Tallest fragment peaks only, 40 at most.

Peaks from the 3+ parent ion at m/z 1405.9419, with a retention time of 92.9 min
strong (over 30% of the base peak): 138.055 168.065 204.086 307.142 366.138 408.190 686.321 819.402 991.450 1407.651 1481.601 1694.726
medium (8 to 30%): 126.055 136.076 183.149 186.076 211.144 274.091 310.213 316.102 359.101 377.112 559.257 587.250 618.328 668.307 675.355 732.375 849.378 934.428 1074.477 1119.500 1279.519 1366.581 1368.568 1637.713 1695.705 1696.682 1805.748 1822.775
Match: C[Carbamidomethyl]SEPIVYGSVLDNTM[Oxidation]FC[Carbamidomethyl]AGYLQGGVDSC[Carbamidomethyl]QGDSGGPLTC[Carbamidomethyl]K (99%)
Modifications: carbamidomethylation on C1, oxidation on M15, carbamidomethylation on C17, carbamidomethylation on C28 and carbamidomethylation on C38
Calculated monoisotopic mass: 4214.8000 Da
Share of listed intensity explained: 58%
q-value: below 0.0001
Precursor neutral mass: 4214.804 Da
Residues whose order the peaks leave open: C1-E3, P4-I5, G8-L21, G24-V25, P35-L36, C38-K39
Fragment annotation: 136.076 is imm. Y, 183.149 is PI-CO internal, 211.144 is PI internal, 307.142 is y2, 310.213 is PIV internal, 359.101 is b3-H2O, 377.112 is b3, 408.190 is y3, 559.257 is a5, 587.250 is b5, 618.328 is y5, 668.307 is b6-H2O, 675.355 is y6, 686.321 is b6, 732.375 is y7, 819.402 is y8, 849.378 is b7, 934.428 is y9, 991.450 is y10, 1074.477 is b10-H2O, 1119.500 is y11, 1279.519 is y12, 1366.581 is y13, 1481.601 is y14, 1637.713 is y16, 1694.726 is y17, 1805.748 is y18-NH3, 1822.775 is y18

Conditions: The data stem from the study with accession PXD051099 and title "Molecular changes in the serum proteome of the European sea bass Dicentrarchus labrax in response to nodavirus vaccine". Sample from Dicentrarchus labrax. Recorded for this sample: material: blood serum. The peptides come from proteins digested with trypsin. Acquired on Orbitrap Exploris 480.